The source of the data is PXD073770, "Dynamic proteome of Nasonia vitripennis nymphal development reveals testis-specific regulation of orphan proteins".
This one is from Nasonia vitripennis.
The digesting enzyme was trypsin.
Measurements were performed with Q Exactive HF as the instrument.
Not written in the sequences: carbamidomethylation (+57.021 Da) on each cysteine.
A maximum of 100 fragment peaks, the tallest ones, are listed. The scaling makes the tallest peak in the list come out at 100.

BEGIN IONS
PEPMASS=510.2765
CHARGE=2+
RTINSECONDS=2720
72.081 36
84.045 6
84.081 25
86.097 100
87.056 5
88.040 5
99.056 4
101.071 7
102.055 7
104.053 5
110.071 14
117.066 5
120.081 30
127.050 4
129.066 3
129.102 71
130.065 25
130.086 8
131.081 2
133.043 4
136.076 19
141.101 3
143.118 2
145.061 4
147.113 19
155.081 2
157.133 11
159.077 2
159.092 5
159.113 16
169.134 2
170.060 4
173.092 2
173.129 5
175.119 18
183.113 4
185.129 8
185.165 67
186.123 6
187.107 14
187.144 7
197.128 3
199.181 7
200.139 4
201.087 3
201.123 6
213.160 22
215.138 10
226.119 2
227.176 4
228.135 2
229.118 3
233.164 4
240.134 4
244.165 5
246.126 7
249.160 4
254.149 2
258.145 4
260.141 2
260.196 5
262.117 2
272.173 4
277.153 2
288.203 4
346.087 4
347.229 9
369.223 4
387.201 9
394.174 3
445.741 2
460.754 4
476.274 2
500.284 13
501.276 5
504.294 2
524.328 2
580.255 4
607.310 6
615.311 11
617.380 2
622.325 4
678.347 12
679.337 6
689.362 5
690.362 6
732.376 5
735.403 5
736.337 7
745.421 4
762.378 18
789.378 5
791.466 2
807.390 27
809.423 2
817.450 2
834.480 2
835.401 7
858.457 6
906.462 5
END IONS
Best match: LVEAMESLK, 99%
Modified residues: none | Theoretical neutral mass: 1018.5369 Da | Mass error: +1.5 ppm | Explained intensity: 48% | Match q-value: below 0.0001 | Observed mass: 1018.538 Da | Stretches of unproven order: none
Annotated peaks: 86.097: imm L/I | 129.102: y1-H2O | 185.165: a2 | 72.081: imm V | 807.390: y7 | 84.081: imm K-NH3 | 213.160: b2 | 147.113: y1 | 678.347: y6 | 347.229: y3 | 130.086: y1-NH3 | 102.055: imm E | 607.310: y5 | 84.045: imm E-H2O | 789.378: y7-H2O | 104.053: imm M | 906.462: y8 | 260.196: y2 | 476.274: y4